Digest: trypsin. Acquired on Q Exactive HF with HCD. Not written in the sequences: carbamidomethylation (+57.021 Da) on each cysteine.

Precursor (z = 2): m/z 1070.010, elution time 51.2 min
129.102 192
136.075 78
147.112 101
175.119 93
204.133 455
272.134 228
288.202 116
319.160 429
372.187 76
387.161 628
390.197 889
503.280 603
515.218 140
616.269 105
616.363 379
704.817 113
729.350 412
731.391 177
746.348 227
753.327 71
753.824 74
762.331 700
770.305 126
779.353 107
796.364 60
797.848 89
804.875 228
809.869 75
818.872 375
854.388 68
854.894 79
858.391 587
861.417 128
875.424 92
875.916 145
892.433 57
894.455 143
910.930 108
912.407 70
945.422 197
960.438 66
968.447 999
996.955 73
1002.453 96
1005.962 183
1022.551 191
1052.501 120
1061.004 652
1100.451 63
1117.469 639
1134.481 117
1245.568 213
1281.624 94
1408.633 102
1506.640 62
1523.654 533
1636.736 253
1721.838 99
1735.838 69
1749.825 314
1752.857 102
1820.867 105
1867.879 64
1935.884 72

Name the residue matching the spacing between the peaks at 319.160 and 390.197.
The match is alanine (A): gap 71.037, residue mass 71.037.

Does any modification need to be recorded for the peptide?
No, none.

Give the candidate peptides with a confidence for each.
RDDQTLESGDKYDIIADGK (prob. 99%)

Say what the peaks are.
{"129.102": "y1-18", "136.075": "immonium Y", "147.112": "y1", "204.133": "y2", "272.134": "b2", "319.160": "y3", "372.187": "y4-18", "387.161": "b3", "390.197": "y4", "503.280": "y5", "515.218": "b4", "616.269": "b5", "616.363": "y6", "704.817": "b12^2", "729.350": "b6", "731.391": "y7", "753.327": "b13-18^2", "753.824": "b13-17^2", "762.331": "b13^2", "809.869": "b14-18^2", "818.872": "b14^2", "858.391": "b7", "894.455": "y8", "910.930": "b16^2", "945.422": "b8", "968.447": "b17^2", "996.955": "b18^2", "1002.453": "b9", "1022.551": "y9", "1061.004": "prec-18^2", "1100.451": "b10-17", "1117.469": "b10", "1245.568": "b11", "1281.624": "y12", "1408.633": "b12", "1506.640": "b13-17", "1523.654": "b13", "1636.736": "b14", "1721.838": "a15", "1735.838": "y16-17", "1749.825": "b15", "1752.857": "y16", "1820.867": "b16", "1867.879": "y17", "1935.884": "b17"}

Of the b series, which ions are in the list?
b2, b3, b4, b5, b6, b7, b8, b9, b10, b11, b12, b13, b14, b15, b16, b17 and b18.

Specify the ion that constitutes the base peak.
The m/z 968.447 peak is b17^2, meaning the first 17 residues (RDDQTLESGDKYDIIAD), charge 2+.